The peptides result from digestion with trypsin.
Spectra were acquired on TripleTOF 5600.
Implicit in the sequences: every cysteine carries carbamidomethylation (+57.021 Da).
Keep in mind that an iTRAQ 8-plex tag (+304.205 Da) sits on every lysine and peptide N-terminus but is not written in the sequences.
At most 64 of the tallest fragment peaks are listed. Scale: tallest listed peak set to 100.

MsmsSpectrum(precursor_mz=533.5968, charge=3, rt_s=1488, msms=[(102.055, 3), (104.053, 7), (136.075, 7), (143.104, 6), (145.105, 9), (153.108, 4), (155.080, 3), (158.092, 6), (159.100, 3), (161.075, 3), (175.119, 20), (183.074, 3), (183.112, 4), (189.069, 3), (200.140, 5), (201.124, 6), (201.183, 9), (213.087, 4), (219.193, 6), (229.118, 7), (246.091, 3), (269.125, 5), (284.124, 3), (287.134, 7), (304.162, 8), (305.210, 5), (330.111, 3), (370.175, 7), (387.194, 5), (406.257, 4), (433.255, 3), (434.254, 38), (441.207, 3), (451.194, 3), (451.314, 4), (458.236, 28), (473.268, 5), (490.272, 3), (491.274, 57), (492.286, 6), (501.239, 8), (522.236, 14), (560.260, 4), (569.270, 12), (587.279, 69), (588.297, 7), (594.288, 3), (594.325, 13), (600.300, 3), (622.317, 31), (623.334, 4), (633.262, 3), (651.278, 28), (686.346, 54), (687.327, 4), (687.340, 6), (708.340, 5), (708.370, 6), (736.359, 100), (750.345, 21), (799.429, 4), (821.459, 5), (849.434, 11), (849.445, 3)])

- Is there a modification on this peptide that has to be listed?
  Yes, it has oxidation on M9.

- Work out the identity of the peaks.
  102.055 -> imm E; 104.053 -> imm M; 158.092 -> y1-NH3+; 161.075 -> int. GM-CO; 175.119 -> y1+; 189.069 -> int. GM; 201.124 -> int. VE-CO; 229.118 -> int. VE; 246.091 -> int. MN; 287.134 -> y2-NH3+; 304.162 -> y2+; 305.210 -> cleaved tag; 370.175 -> y9+++; 406.257 -> a1+; 434.254 -> b1+; 451.194 -> y3+; 458.236 -> y4-CH4SO+; 473.268 -> b2-H2O+; 491.274 -> b2+; 522.236 -> y4+; 587.279 -> y5-CH4SO+; 594.325 -> a3+; 622.317 -> b3+; 633.262 -> y5-H2O+; 651.278 -> y5+; 686.346 -> y6-CH4SO+; 708.370 -> a4+; 736.359 -> b4+; 750.345 -> y6+; 799.429 -> y7-CH4SO+; 849.445 -> b5+

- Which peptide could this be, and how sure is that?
  EGMNIVEAM(ox)ER
Est. probability: 0.99
Runners-up: -